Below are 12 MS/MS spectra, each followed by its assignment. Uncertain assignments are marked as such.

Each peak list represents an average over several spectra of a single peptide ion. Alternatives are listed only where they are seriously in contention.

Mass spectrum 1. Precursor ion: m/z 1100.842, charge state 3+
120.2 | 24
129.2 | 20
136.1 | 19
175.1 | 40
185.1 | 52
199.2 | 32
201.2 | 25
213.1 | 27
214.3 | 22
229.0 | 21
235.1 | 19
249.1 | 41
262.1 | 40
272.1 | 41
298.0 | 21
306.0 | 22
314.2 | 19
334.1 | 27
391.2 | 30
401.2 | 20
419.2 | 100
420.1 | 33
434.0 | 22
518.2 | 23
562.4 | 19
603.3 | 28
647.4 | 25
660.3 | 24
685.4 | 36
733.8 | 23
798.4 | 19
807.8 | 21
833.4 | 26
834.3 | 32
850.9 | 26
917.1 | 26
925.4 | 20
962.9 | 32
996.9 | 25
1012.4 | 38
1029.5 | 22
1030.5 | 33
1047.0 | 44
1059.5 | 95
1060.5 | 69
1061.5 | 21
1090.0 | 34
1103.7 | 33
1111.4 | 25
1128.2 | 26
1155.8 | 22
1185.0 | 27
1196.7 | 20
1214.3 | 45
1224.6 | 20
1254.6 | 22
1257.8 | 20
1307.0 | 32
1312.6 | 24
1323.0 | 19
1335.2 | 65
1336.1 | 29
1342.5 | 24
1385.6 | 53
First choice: LVTM[Oxidation]GLGGEGYLN[Deamidated]FMGNEFGHPEWIDFPR
ID confidence: low, 50%
Close rivals: LVTM[Oxidation]GLGGEGYLNFMGN[Deamidated]EFGHPEWIDFPR (low, 50%)
Too few site-determining ions to place the modification firmly.
Annotation for the leading candidate:
120.2 | 24 = unknown
129.2 | 20 = unknown
136.1 | 19 = Imm-Y
175.1 | 40 = y1
185.1 | 52 = a2
199.2 | 32 = unknown
201.2 | 25 = unknown
213.1 | 27 = b2
214.3 | 22 = unknown
229.0 | 21 = unknown
235.1 | 19 = unknown
249.1 | 41 = unknown
262.1 | 40 = unknown
272.1 | 41 = y2
298.0 | 21 = unknown
306.0 | 22 = unknown
314.2 | 19 = b3
334.1 | 27 = unknown
391.2 | 30 = unknown
401.2 | 20 = y3-18
419.2 | 100 = y3
420.1 | 33 = y3 iso1
434.0 | 22 = unknown
518.2 | 23 = b5
562.4 | 19 = unknown
603.3 | 28 = unknown
647.4 | 25 = y5
660.3 | 24 = y16^3 or a7
685.4 | 36 = unknown
733.8 | 23 = unknown
798.4 | 19 = unknown
807.8 | 21 = unknown
833.4 | 26 = y6
834.3 | 32 = unknown
850.9 | 26 = y14^2
917.1 | 26 = unknown
925.4 | 20 = unknown
962.9 | 32 = unknown
996.9 | 25 = unknown
1012.4 | 38 = unknown
1029.5 | 22 = unknown
1030.5 | 33 = y27^3
1047.0 | 44 = unknown
1059.5 | 95 = y8
1060.5 | 69 = y8 iso1
1061.5 | 21 = unknown
1090.0 | 34 = unknown
1103.7 | 33 = y18^2
1111.4 | 25 = unknown
1128.2 | 26 = unknown
1155.8 | 22 = unknown
1185.0 | 27 = unknown
1196.7 | 20 = y9
1214.3 | 45 = y20^2
1224.6 | 20 = unknown
1254.6 | 22 = unknown
1257.8 | 20 = unknown
1307.0 | 32 = y22^2
1312.6 | 24 = unknown
1323.0 | 19 = unknown
1335.2 | 65 = unknown
1336.1 | 29 = unknown
1342.5 | 24 = unknown
1385.6 | 53 = unknown

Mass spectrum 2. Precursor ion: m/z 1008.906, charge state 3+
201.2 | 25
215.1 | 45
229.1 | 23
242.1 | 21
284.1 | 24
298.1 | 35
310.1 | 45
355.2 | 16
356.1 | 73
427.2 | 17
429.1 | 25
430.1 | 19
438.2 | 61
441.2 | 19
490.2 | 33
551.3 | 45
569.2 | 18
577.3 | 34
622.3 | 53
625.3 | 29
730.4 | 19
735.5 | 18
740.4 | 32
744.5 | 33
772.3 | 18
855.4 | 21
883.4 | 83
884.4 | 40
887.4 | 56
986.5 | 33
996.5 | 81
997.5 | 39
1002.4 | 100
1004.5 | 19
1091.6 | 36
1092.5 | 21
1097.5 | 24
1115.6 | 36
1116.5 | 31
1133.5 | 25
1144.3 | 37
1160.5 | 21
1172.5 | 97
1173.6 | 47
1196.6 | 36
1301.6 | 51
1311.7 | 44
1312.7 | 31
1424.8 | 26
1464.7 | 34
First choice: LIELGLVPHLLSDSLLDSLLNFAIQYK
ID confidence: fairly high, 90%
Elemental formula: C142H230N32O40
Calculated monoisotopic mass: 3023.6947 Da
Matched intensity: 43%
Residues whose order the peaks leave open: L1-E3, L4-V7, P8-S14, S18-L19, N21-F22, Y26-K27
Annotation:
201.2 | 25 = unknown
215.1 | 45 = unknown
229.1 | 23 = unknown
242.1 | 21 = unknown
284.1 | 24 = unknown
298.1 | 35 = unknown
310.1 | 45 = y2
355.2 | 16 = unknown
356.1 | 73 = b3
427.2 | 17 = unknown
429.1 | 25 = unknown
430.1 | 19 = unknown
438.2 | 61 = y3
441.2 | 19 = a4
490.2 | 33 = unknown
551.3 | 45 = y4
569.2 | 18 = unknown
577.3 | 34 = unknown
622.3 | 53 = y5
625.3 | 29 = unknown
730.4 | 19 = unknown
735.5 | 18 = b14-18^2
740.4 | 32 = unknown
744.5 | 33 = b14^2
772.3 | 18 = unknown
855.4 | 21 = unknown
883.4 | 83 = y7
884.4 | 40 = y7 iso1
887.4 | 56 = unknown
986.5 | 33 = unknown
996.5 | 81 = y8
997.5 | 39 = y8 iso1
1002.4 | 100 = unknown
1004.5 | 19 = unknown
1091.6 | 36 = y9-18
1092.5 | 21 = unknown
1097.5 | 24 = unknown
1115.6 | 36 = unknown
1116.5 | 31 = unknown
1133.5 | 25 = unknown
1144.3 | 37 = y20^2
1160.5 | 21 = unknown
1172.5 | 97 = unknown
1173.6 | 47 = unknown
1196.6 | 36 = y10
1301.6 | 51 = unknown
1311.7 | 44 = y11
1312.7 | 31 = y11 iso1
1424.8 | 26 = y12
1464.7 | 34 = unknown

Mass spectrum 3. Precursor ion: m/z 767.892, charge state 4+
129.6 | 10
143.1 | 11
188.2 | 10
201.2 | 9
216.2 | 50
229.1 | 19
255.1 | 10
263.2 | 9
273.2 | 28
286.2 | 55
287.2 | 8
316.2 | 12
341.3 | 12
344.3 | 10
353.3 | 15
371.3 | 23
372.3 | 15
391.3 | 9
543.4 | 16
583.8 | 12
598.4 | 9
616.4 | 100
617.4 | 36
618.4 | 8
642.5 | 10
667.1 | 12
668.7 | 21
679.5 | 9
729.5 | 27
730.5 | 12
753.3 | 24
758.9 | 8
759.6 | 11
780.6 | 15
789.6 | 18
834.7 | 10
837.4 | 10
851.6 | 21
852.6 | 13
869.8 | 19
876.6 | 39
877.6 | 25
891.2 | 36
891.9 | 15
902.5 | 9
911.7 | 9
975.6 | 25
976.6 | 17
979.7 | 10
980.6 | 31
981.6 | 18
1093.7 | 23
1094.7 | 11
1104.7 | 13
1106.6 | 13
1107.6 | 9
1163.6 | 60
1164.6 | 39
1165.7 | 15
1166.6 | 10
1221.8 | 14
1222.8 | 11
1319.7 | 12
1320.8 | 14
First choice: LDGLPAM[Oxidation]VQAVHSNDPSVQLEATTQFRK
ID confidence: high, 99%
Elemental formula: C132H214N38O44S
Calculated monoisotopic mass: 3067.5397 Da
Matched intensity: 27%
Residues whose order the peaks leave open: L1-D2, P5-S17, T24-K28
Annotation:
129.6 | 10 = unknown
143.1 | 11 = unknown
188.2 | 10 = unknown
201.2 | 9 = a2
216.2 | 50 = unknown
229.1 | 19 = b2
255.1 | 10 = unknown
263.2 | 9 = unknown
273.2 | 28 = unknown
286.2 | 55 = b3
287.2 | 8 = unknown
316.2 | 12 = unknown
341.3 | 12 = unknown
344.3 | 10 = unknown
353.3 | 15 = unknown
371.3 | 23 = a4
372.3 | 15 = unknown
391.3 | 9 = unknown
543.4 | 16 = unknown
583.8 | 12 = unknown
598.4 | 9 = unknown
616.4 | 100 = unknown
617.4 | 36 = unknown
618.4 | 8 = unknown
642.5 | 10 = unknown
667.1 | 12 = unknown
668.7 | 21 = unknown
679.5 | 9 = y5
729.5 | 27 = unknown
730.5 | 12 = unknown
753.3 | 24 = unknown
758.9 | 8 = unknown
759.6 | 11 = unknown
780.6 | 15 = y6
789.6 | 18 = unknown
834.7 | 10 = unknown
837.4 | 10 = unknown
851.6 | 21 = y7
852.6 | 13 = y7 iso1
869.8 | 19 = unknown
876.6 | 39 = unknown
877.6 | 25 = unknown
891.2 | 36 = y24^3
891.9 | 15 = unknown
902.5 | 9 = unknown
911.7 | 9 = unknown
975.6 | 25 = unknown
976.6 | 17 = unknown
979.7 | 10 = y17^2 or b19-18^2
980.6 | 31 = y8
981.6 | 18 = y8 iso1
1093.7 | 23 = y9
1094.7 | 11 = y9 iso1
1104.7 | 13 = unknown
1106.6 | 13 = unknown
1107.6 | 9 = unknown
1163.6 | 60 = unknown
1164.6 | 39 = unknown
1165.7 | 15 = unknown
1166.6 | 10 = unknown
1221.8 | 14 = y10
1222.8 | 11 = y10 iso1
1319.7 | 12 = unknown
1320.8 | 14 = y11

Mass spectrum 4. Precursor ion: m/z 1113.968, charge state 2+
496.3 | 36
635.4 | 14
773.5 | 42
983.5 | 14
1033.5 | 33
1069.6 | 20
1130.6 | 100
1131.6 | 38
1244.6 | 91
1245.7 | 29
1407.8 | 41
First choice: PLMTC[Carbamidomethyl]C[Carbamidomethyl]GYGGPPYNYDFSK
ID confidence: fairly high, 90%
Elemental formula: C99H139N23O30S3
Calculated monoisotopic mass: 2225.9220 Da
Matched intensity: 97%
Residues whose order the peaks leave open: P1-G7, P12-Y13, N14-Y15, D16-K19
Annotation:
496.3 | 36 = y4
635.4 | 14 = unknown
773.5 | 42 = y6
983.5 | 14 = b8
1033.5 | 33 = y8
1069.6 | 20 = a10
1130.6 | 100 = y9
1131.6 | 38 = y9 iso1
1244.6 | 91 = y11
1245.7 | 29 = y11 iso1
1407.8 | 41 = y12

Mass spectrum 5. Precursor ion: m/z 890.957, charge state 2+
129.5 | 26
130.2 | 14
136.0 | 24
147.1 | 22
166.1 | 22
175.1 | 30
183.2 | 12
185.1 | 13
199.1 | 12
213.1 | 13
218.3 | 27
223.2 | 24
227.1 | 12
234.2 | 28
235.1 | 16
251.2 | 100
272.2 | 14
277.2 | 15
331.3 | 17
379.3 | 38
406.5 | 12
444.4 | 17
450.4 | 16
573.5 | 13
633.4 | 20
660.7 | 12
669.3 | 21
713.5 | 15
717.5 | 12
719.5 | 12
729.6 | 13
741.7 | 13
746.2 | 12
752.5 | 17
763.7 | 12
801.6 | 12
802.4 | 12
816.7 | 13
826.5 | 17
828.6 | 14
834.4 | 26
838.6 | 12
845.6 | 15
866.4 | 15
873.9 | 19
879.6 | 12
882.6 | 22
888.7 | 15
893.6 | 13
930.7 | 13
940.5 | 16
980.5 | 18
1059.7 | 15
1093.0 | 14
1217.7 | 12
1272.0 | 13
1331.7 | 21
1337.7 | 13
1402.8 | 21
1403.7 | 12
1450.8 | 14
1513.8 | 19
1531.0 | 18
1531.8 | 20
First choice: LHQANSAEELDELIAK
ID confidence: high, 99%
Elemental formula: C76H125N21O28
Calculated monoisotopic mass: 1779.9003 Da
Matched intensity: 48%
Residues whose order the peaks leave open: L1-H2, S6-A7, L10-D11
Annotation:
129.5 | 26 = unknown
130.2 | 14 = unknown
136.0 | 24 = unknown
147.1 | 22 = y1
166.1 | 22 = unknown
175.1 | 30 = unknown
183.2 | 12 = unknown
185.1 | 13 = unknown
199.1 | 12 = unknown
213.1 | 13 = unknown
218.3 | 27 = y2
223.2 | 24 = a2
227.1 | 12 = unknown
234.2 | 28 = unknown
235.1 | 16 = unknown
251.2 | 100 = b2
272.2 | 14 = unknown
277.2 | 15 = unknown
331.3 | 17 = y3
379.3 | 38 = b3
406.5 | 12 = unknown
444.4 | 17 = y4
450.4 | 16 = b4
573.5 | 13 = y5
633.4 | 20 = b6-18
660.7 | 12 = unknown
669.3 | 21 = b12^2
713.5 | 15 = unknown
717.5 | 12 = unknown
719.5 | 12 = unknown
729.6 | 13 = unknown
741.7 | 13 = unknown
746.2 | 12 = unknown
752.5 | 17 = unknown
763.7 | 12 = unknown
801.6 | 12 = y7
802.4 | 12 = unknown
816.7 | 13 = unknown
826.5 | 17 = unknown
828.6 | 14 = unknown
834.4 | 26 = b8-17 or y15^2
838.6 | 12 = unknown
845.6 | 15 = unknown
866.4 | 15 = unknown
873.9 | 19 = unknown
879.6 | 12 = unknown
882.6 | 22 = unknown
888.7 | 15 = unknown
893.6 | 13 = unknown
930.7 | 13 = y8
940.5 | 16 = unknown
980.5 | 18 = b9
1059.7 | 15 = y9
1093.0 | 14 = unknown
1217.7 | 12 = y11
1272.0 | 13 = unknown
1331.7 | 21 = y12
1337.7 | 13 = b12
1402.8 | 21 = y13
1403.7 | 12 = y13 iso1
1450.8 | 14 = b13
1513.8 | 19 = y14-17
1531.0 | 18 = y14
1531.8 | 20 = y14 iso1

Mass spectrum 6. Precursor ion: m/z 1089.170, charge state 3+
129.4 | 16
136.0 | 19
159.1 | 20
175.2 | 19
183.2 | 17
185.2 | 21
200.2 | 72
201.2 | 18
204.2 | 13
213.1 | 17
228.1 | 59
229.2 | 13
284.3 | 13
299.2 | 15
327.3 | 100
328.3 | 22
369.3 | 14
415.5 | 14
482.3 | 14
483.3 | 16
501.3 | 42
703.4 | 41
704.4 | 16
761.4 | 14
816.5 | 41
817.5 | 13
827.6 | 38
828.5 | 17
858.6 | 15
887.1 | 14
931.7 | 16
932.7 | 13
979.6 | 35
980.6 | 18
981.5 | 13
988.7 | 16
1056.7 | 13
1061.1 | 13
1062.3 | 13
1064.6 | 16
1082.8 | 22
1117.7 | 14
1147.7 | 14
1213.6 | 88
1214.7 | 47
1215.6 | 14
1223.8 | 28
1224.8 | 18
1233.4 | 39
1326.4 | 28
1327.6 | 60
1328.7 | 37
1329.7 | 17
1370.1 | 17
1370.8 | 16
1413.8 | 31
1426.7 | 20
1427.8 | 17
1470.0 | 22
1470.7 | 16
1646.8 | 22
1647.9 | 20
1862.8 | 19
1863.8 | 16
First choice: NLVLSSWGDESTLSEGYVN[Deamidated]PHYISDYYR
ID confidence: high, 99%
Elemental formula: C147H209N35O50
Calculated monoisotopic mass: 3264.4888 Da
Matched intensity: 50%
Residues whose order the peaks leave open: N1-L2, S6-W7, G8-D9, E10-V18, P20-H21, S24-D25
Annotation:
129.4 | 16 = unknown
136.0 | 19 = unknown
159.1 | 20 = Imm-W
175.2 | 19 = y1
183.2 | 17 = unknown
185.2 | 21 = unknown
200.2 | 72 = a2
201.2 | 18 = unknown
204.2 | 13 = unknown
213.1 | 17 = unknown
228.1 | 59 = b2
229.2 | 13 = unknown
284.3 | 13 = unknown
299.2 | 15 = unknown
327.3 | 100 = b3
328.3 | 22 = unknown
369.3 | 14 = unknown
415.5 | 14 = unknown
482.3 | 14 = unknown
483.3 | 16 = y3-18
501.3 | 42 = y3
703.4 | 41 = y5
704.4 | 16 = y5 iso1
761.4 | 14 = unknown
816.5 | 41 = y6
817.5 | 13 = y6 iso1
827.6 | 38 = unknown
828.5 | 17 = unknown
858.6 | 15 = unknown
887.1 | 14 = unknown
931.7 | 16 = unknown
932.7 | 13 = unknown
979.6 | 35 = y7
980.6 | 18 = y7 iso1
981.5 | 13 = unknown
988.7 | 16 = unknown
1056.7 | 13 = unknown
1061.1 | 13 = unknown
1062.3 | 13 = unknown
1064.6 | 16 = unknown
1082.8 | 22 = unknown
1117.7 | 14 = unknown
1147.7 | 14 = y19^2
1213.6 | 88 = y9
1214.7 | 47 = y9 iso1
1215.6 | 14 = unknown
1223.8 | 28 = unknown
1224.8 | 18 = unknown
1233.4 | 39 = y21^2
1326.4 | 28 = unknown
1327.6 | 60 = unknown
1328.7 | 37 = y10
1329.7 | 17 = y10 iso1
1370.1 | 17 = y23^2
1370.8 | 16 = unknown
1413.8 | 31 = y24^2
1426.7 | 20 = unknown
1427.8 | 17 = unknown
1470.0 | 22 = unknown
1470.7 | 16 = unknown
1646.8 | 22 = unknown
1647.9 | 20 = unknown
1862.8 | 19 = unknown
1863.8 | 16 = unknown

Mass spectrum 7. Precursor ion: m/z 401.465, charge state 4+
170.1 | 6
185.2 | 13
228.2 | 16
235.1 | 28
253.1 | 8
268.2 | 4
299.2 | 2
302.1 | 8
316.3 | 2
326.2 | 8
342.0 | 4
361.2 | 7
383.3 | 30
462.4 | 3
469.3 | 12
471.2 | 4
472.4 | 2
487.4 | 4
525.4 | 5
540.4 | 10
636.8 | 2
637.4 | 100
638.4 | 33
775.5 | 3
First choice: PVEGLGIYHPHDIR
ID confidence: fairly high, 90%
Elemental formula: C73H111N21O20
Calculated monoisotopic mass: 1601.8314 Da
Matched intensity: 63%
Residues whose order the peaks leave open: P1-E3, L5-I7, Y8-H9, H11-R14
Annotation:
170.1 | 6 = unknown
185.2 | 13 = unknown
228.2 | 16 = unknown
235.1 | 28 = unknown
253.1 | 8 = unknown
268.2 | 4 = unknown
299.2 | 2 = unknown
302.1 | 8 = unknown
316.3 | 2 = unknown
326.2 | 8 = b3
342.0 | 4 = unknown
361.2 | 7 = unknown
383.3 | 30 = b4
462.4 | 3 = unknown
469.3 | 12 = y7^2
471.2 | 4 = unknown
472.4 | 2 = unknown
487.4 | 4 = unknown
525.4 | 5 = a6
540.4 | 10 = y4
636.8 | 2 = unknown
637.4 | 100 = y5
638.4 | 33 = y5 iso1
775.5 | 3 = unknown

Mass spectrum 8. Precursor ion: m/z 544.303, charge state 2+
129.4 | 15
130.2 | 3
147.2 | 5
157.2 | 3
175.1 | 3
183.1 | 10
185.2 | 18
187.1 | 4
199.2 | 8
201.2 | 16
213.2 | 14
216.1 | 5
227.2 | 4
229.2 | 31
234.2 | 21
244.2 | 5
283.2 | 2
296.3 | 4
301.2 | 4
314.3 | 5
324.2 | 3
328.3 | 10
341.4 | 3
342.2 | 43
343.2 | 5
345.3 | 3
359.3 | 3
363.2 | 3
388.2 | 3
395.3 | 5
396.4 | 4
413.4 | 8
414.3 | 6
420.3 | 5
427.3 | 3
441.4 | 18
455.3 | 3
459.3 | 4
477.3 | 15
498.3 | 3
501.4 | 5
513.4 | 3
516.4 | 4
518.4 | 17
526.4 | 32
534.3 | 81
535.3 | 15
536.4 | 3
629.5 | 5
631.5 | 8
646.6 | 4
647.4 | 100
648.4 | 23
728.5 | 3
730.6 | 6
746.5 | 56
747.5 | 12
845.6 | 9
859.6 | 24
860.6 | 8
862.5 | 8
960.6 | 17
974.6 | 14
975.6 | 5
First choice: LDIVLGGGESK
ID confidence: high, 99%
Elemental formula: C47H82N12O17
Calculated monoisotopic mass: 1086.5921 Da
Matched intensity: 69%
Residues whose order the peaks leave open: none
Annotation:
129.4 | 15 = unknown
130.2 | 3 = unknown
147.2 | 5 = y1
157.2 | 3 = unknown
175.1 | 3 = unknown
183.1 | 10 = unknown
185.2 | 18 = unknown
187.1 | 4 = unknown
199.2 | 8 = unknown
201.2 | 16 = a2
213.2 | 14 = unknown
216.1 | 5 = y2-18
227.2 | 4 = unknown
229.2 | 31 = b2
234.2 | 21 = y2
244.2 | 5 = unknown
283.2 | 2 = unknown
296.3 | 4 = unknown
301.2 | 4 = unknown
314.3 | 5 = a3
324.2 | 3 = unknown
328.3 | 10 = unknown
341.4 | 3 = unknown
342.2 | 43 = b3
343.2 | 5 = unknown
345.3 | 3 = y3-18
359.3 | 3 = unknown
363.2 | 3 = y3
388.2 | 3 = unknown
395.3 | 5 = unknown
396.4 | 4 = unknown
413.4 | 8 = a4
414.3 | 6 = unknown
420.3 | 5 = y4
427.3 | 3 = unknown
441.4 | 18 = b4
455.3 | 3 = unknown
459.3 | 4 = y5-18
477.3 | 15 = y5
498.3 | 3 = unknown
501.4 | 5 = unknown
513.4 | 3 = unknown
516.4 | 4 = y6-18
518.4 | 17 = unknown
526.4 | 32 = a5
534.3 | 81 = y6
535.3 | 15 = unknown
536.4 | 3 = unknown
629.5 | 5 = y7-18
631.5 | 8 = unknown
646.6 | 4 = unknown
647.4 | 100 = y7
648.4 | 23 = y7 iso1
728.5 | 3 = y8-18
730.6 | 6 = unknown
746.5 | 56 = y8
747.5 | 12 = y8 iso1
845.6 | 9 = unknown
859.6 | 24 = y9
860.6 | 8 = y9 iso1
862.5 | 8 = unknown
960.6 | 17 = unknown
974.6 | 14 = y10
975.6 | 5 = y10 iso1

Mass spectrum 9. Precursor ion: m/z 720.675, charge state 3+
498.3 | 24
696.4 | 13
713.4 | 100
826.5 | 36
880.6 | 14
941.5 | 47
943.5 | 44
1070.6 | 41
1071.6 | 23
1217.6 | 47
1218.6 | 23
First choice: M[Oxidation]PLM[Oxidation]PELVFEDISQDHAR
ID confidence: fairly high, 90%
Elemental formula: C93H146N24O31S2
Calculated monoisotopic mass: 2159.0027 Da
Matched intensity: 100%
Residues whose order the peaks leave open: M1-V8, S13-Q14, D15-R18
Annotation:
498.3 | 24 = y4
696.4 | 13 = y6-17
713.4 | 100 = y6
826.5 | 36 = y7
880.6 | 14 = b15-18^2
941.5 | 47 = y8
943.5 | 44 = b8
1070.6 | 41 = y9
1071.6 | 23 = y9 iso1
1217.6 | 47 = y10
1218.6 | 23 = y10 iso1

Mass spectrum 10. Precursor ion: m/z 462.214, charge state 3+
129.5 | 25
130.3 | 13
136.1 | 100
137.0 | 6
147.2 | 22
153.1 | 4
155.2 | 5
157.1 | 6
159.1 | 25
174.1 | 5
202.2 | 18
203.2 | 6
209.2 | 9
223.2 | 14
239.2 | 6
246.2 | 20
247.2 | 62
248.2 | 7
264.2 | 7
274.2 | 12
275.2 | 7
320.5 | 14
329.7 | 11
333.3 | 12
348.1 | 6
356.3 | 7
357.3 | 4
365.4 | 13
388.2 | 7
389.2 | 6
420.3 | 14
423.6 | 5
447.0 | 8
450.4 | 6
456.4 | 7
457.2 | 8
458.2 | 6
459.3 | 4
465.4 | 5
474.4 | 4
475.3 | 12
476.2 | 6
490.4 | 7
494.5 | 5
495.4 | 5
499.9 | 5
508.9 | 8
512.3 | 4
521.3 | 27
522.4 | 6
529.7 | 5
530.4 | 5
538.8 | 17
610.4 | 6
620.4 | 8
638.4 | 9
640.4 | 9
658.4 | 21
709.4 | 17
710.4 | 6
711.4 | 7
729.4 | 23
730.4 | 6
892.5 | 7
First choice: QYNSYAHTSWK
ID confidence: high, 99%
Elemental formula: C63H85N17O19
Calculated monoisotopic mass: 1383.6208 Da
Matched intensity: 59%
Residues whose order the peaks leave open: Q1-N3
Annotation:
129.5 | 25 = unknown
130.3 | 13 = unknown
136.1 | 100 = Imm-Y
137.0 | 6 = unknown
147.2 | 22 = y1
153.1 | 4 = unknown
155.2 | 5 = unknown
157.1 | 6 = unknown
159.1 | 25 = Imm-W
174.1 | 5 = unknown
202.2 | 18 = unknown
203.2 | 6 = unknown
209.2 | 9 = unknown
223.2 | 14 = unknown
239.2 | 6 = unknown
246.2 | 20 = unknown
247.2 | 62 = b4^2
248.2 | 7 = unknown
264.2 | 7 = a2
274.2 | 12 = b2-18
275.2 | 7 = unknown
320.5 | 14 = unknown
329.7 | 11 = y5^2
333.3 | 12 = y2
348.1 | 6 = unknown
356.3 | 7 = unknown
357.3 | 4 = unknown
365.4 | 13 = y6^2
388.2 | 7 = b3-18
389.2 | 6 = unknown
420.3 | 14 = y3
423.6 | 5 = unknown
447.0 | 8 = y7^2
450.4 | 6 = unknown
456.4 | 7 = unknown
457.2 | 8 = unknown
458.2 | 6 = unknown
459.3 | 4 = unknown
465.4 | 5 = unknown
474.4 | 4 = unknown
475.3 | 12 = b4-18
476.2 | 6 = unknown
490.4 | 7 = y8^2
494.5 | 5 = unknown
495.4 | 5 = unknown
499.9 | 5 = unknown
508.9 | 8 = unknown
512.3 | 4 = unknown
521.3 | 27 = y4
522.4 | 6 = y4 iso1
529.7 | 5 = unknown
530.4 | 5 = unknown
538.8 | 17 = unknown
610.4 | 6 = unknown
620.4 | 8 = unknown
638.4 | 9 = b5-18
640.4 | 9 = y5-18
658.4 | 21 = y5
709.4 | 17 = b6-18
710.4 | 6 = unknown
711.4 | 7 = y6-18
729.4 | 23 = y6
730.4 | 6 = y6 iso1
892.5 | 7 = y7

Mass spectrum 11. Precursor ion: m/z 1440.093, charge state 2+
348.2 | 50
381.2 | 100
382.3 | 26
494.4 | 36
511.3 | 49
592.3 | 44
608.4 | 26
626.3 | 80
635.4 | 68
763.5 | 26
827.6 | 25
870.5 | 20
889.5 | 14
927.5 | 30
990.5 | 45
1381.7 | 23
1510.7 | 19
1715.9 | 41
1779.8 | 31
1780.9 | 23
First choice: NPWLDPFDDGPDEEFDYQGM[Oxidation]FSGGK
ID confidence: fairly high, 90%
Elemental formula: C129H171N29O45S
Calculated monoisotopic mass: 2878.1705 Da
Matched intensity: 71%
Residues whose order the peaks leave open: N1-L4, P6-F7, G10-D12, E14-D16, Q18-F21, S22-K25
Annotation:
348.2 | 50 = y4
381.2 | 100 = b3-17
382.3 | 26 = b3-17 iso1
494.4 | 36 = b4-17
511.3 | 49 = b4
592.3 | 44 = unknown
608.4 | 26 = b5-18
626.3 | 80 = b5
635.4 | 68 = unknown
763.5 | 26 = unknown
827.6 | 25 = y8
870.5 | 20 = b7
889.5 | 14 = unknown
927.5 | 30 = unknown
990.5 | 45 = y9
1381.7 | 23 = y12
1510.7 | 19 = y13
1715.9 | 41 = unknown
1779.8 | 31 = y16
1780.9 | 23 = y16 iso1

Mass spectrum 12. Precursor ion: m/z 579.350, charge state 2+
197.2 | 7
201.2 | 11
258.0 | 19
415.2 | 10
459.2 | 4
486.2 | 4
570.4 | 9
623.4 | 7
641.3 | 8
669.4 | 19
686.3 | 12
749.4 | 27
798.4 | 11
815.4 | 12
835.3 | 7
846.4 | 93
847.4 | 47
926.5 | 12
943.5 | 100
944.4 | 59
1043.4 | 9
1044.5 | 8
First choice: LTPPLLTFQK
ID confidence: fairly high, 90%
Elemental formula: C56H92N12O14
Calculated monoisotopic mass: 1156.6856 Da
Matched intensity: 75%
Residues whose order the peaks leave open: L1-T2, L5-K10
Annotation:
197.2 | 7 = b2-18
201.2 | 11 = unknown
258.0 | 19 = y2-17
415.2 | 10 = unknown
459.2 | 4 = unknown
486.2 | 4 = unknown
570.4 | 9 = precursor-18^2
623.4 | 7 = unknown
641.3 | 8 = unknown
669.4 | 19 = unknown
686.3 | 12 = unknown
749.4 | 27 = y6
798.4 | 11 = unknown
815.4 | 12 = unknown
835.3 | 7 = unknown
846.4 | 93 = y7
847.4 | 47 = y7 iso1
926.5 | 12 = y8-17
943.5 | 100 = y8
944.4 | 59 = y8 iso1
1043.4 | 9 = unknown
1044.5 | 8 = unknown

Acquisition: Source organism: Zea mays. The fragmentation method was HCD. Low-resolution MS/MS; allow 0.5 m/z on fragment masses.